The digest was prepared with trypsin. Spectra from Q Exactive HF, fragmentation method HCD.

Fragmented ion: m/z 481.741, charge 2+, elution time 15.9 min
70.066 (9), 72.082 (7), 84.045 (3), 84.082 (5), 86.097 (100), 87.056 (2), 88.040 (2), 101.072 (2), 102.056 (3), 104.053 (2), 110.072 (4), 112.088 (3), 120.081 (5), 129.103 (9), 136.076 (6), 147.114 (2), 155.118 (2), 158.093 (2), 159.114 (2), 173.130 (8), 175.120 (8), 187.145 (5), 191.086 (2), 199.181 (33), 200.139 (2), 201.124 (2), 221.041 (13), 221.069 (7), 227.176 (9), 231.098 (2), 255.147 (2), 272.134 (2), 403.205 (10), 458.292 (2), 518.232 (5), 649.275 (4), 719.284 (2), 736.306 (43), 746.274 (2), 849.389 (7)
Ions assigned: 175.120 y1, 403.205 y3, 518.232 y4, 649.275 y5, 736.306 y6, 849.389 y7, 227.176 b2, 158.093 y1-17, 272.134 y2-17, 719.284 y6-17, 199.181 a2, 173.130 internal LS-28, 201.124 internal LS, 86.097 L/I immonium, 87.056 N immonium, 88.040 D immonium, 104.053 M immonium, 112.088 R-17 immonium
Match: ILSMDNNR - high, 99%
Modifications: none; Monoisotopic mass: 961.4651 Da; Share of listed intensity explained: 72%; Bonds covered: 6 of 7; Source protein: Keratin, type II cytoskeletal 1 (KRT1, P04264); Residues: 336-343; Taxon: Homo sapiens; Termini: one end was not made by the enzyme